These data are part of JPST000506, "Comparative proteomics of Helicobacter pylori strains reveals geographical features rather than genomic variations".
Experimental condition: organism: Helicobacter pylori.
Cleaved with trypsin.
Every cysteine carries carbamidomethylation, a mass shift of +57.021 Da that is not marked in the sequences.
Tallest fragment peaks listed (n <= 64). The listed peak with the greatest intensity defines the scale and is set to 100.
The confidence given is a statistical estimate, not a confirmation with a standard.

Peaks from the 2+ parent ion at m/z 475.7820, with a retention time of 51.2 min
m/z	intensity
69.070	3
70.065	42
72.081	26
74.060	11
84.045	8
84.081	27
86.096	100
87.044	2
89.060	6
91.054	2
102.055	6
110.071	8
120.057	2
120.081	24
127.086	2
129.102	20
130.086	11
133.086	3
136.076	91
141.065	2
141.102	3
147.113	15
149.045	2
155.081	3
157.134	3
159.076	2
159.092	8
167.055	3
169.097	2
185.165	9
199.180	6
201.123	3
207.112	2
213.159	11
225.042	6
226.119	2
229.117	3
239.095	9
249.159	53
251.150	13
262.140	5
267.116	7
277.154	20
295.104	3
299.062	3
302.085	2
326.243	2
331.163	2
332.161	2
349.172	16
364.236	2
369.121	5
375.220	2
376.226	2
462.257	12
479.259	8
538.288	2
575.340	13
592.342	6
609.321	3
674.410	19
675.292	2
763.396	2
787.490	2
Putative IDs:
1) YLVLLSDK, 0.99
Calculated mass: 949.5484 Da
Precursor error: +1.1 ppm
Explained intensity: 66%
Backbone bonds with an ion: 7 of 7
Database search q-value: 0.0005
Neutral mass: 949.549 Da
Peak annotations: 72.08 -> imm(V) | 84.08 -> imm(K-NH3) | 86.10 -> imm(L/I) | 129.10 -> y1-H2O | 130.09 -> y1-NH3 | 136.08 -> imm(Y) | 147.11 -> y1 | 185.17 -> LV-CO internal | 201.12 -> LS internal | 213.16 -> LV internal | 249.16 -> a2 | 262.14 -> y2 | 277.15 -> b2 | 326.24 -> LVL internal | 331.16 -> y3-H2O | 349.17 -> y3 | 376.23 -> b3 | 462.26 -> y4 | 575.34 -> y5 | 674.41 -> y6 | 787.49 -> y7